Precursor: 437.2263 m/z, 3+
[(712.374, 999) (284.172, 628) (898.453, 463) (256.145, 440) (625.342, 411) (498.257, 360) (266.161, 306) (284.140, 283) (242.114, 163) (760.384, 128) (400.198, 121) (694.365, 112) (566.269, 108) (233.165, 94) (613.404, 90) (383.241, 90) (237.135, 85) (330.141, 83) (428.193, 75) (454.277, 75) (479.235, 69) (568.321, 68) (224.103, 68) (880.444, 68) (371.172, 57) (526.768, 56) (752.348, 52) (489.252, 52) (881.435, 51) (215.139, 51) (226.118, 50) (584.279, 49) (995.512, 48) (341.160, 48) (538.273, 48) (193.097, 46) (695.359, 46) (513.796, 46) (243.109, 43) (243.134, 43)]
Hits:
#1 AVSGPWSGNAVHK (99%)
Mods: none; Precursor mass error: -0.3 ppm; Intensity explained: 83%; Backbone bonds with an ion: 9 of 12; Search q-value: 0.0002; Order not shown by the fragments: A1-S3, H12-K13
Identified fragments: {"internal SGP-H2O": 224.10, "internal VH": 237.14, "internal SGP": 242.11, "internal GNA": 243.11, "internal PW-CO": 256.15, "y2-H2O": 266.16, "internal PW": 284.14, "y2": 284.17, "internal SGNA": 330.14, "internal GPW": 341.16, "internal PWS": 371.17, "y3": 383.24, "internal SGPW": 428.19, "y4": 454.28, "y9-H2O++": 489.25, "y9++": 498.26, "y10++": 526.77, "y5": 568.32, "y6": 625.34, "y7-H2O": 694.37, "y7": 712.37, "y8-H2O": 880.44, "y8-NH3": 881.44, "y8": 898.45, "y9": 995.51}

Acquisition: The origin of the sample is Chlorobaculum tepidum TLS. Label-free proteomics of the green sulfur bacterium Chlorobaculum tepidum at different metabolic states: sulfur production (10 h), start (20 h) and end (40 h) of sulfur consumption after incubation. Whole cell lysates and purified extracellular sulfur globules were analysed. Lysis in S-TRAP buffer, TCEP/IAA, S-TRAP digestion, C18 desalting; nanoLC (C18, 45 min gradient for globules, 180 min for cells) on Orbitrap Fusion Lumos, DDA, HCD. Recorded for this sample: material: extracellular sulfur globules; time: 20 hours post incubation. Digest: trypsin. Acquired with HCD fragmentation.